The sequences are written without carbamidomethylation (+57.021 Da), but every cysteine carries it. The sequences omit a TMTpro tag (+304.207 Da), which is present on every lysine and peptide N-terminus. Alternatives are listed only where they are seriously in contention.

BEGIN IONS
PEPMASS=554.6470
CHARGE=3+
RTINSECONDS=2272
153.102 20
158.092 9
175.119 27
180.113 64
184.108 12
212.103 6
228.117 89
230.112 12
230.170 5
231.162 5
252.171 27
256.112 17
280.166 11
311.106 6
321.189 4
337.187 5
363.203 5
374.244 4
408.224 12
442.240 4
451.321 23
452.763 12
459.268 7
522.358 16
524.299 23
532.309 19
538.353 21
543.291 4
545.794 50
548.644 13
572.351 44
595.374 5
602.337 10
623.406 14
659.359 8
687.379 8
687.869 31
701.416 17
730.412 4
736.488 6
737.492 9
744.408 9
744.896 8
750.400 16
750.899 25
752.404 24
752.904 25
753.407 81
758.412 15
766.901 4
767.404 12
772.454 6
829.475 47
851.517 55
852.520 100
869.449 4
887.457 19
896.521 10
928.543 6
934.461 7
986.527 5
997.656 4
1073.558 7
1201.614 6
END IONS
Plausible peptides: {"RQSVEADINGLR": "99%"}
Monoisotopic mass: 1660.9181 Da
Backbone bonds with an ion: 11 of 11
Observed mass: 1660.919 Da
Cleavage: one end was not made by the enzyme
Stretches of unproven order: none
Identified fragments: 158.092 y1-NH3; 175.119 y1; 231.162 b1++; 442.240 y4-NH3; 452.763 b5++; 459.268 y4; 545.794 b7++; 548.644 p-H2O+++; 572.351 y5; 602.337 b8++; 659.359 b9++; 687.379 y6; 687.869 b10++; 744.408 b11++; 758.412 y7; 869.449 y8-H2O; 887.457 y8; 986.527 y9; 1073.558 y10; 1201.614 y11

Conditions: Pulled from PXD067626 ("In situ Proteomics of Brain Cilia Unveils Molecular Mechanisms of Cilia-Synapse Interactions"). The origin of the sample is Mus musculus. Sample conditions: extract: streptavidin-enriched biotinylated proteins; fraction: fraction 5. The proteins underwent trypsin digestion. MS2 fragmentation method: HCD.